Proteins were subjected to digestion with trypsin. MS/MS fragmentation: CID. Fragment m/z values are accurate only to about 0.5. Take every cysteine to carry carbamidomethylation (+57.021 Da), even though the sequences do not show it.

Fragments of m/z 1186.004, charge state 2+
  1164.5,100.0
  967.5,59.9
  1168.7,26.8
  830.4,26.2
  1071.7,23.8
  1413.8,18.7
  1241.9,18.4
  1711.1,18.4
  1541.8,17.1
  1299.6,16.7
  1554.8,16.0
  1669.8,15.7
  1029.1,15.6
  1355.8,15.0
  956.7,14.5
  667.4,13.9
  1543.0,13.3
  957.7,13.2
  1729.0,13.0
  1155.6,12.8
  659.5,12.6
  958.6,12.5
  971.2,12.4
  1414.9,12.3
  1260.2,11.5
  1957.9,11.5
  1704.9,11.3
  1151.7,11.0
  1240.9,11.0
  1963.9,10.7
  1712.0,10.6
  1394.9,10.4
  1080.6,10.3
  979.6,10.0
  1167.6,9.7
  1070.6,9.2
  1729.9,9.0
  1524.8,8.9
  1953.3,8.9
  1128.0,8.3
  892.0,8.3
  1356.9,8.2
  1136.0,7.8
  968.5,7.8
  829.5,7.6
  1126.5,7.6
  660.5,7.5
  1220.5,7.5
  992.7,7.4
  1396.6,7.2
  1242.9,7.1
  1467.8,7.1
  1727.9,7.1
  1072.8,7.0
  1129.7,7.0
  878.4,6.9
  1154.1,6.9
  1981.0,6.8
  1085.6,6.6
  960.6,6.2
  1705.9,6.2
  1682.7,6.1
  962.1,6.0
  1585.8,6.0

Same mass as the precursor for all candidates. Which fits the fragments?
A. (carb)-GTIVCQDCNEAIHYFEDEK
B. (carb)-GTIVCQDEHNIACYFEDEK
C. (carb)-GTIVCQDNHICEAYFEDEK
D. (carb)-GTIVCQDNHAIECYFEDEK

Candidate A: (carb)-GTIVCQDCNEAIHYFEDEK. The matched b and y ions number 17 for A, 12 for B, 12 for C and 12 for D.

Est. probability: 85%
Peak assignments: y5 667.4 | y6 830.4 | b8-NH3 960.6 | y7 967.5 | y7 isotope 968.5 | y15 2+ 979.6 | y16 2+ 1029.1 | y8 1080.6 | y17 2+ 1085.6 | y18 2+ 1136.0 | y9 1151.7 | b10 1220.5 | y11 1394.9 | b13 1541.8 | b13 isotope 1543.0 | y12 1554.8 | y13 1669.8 | b14 1704.9 | b14 isotope 1705.9 | y15 1957.9 | b16-NH3 1963.9 | b16 1981.0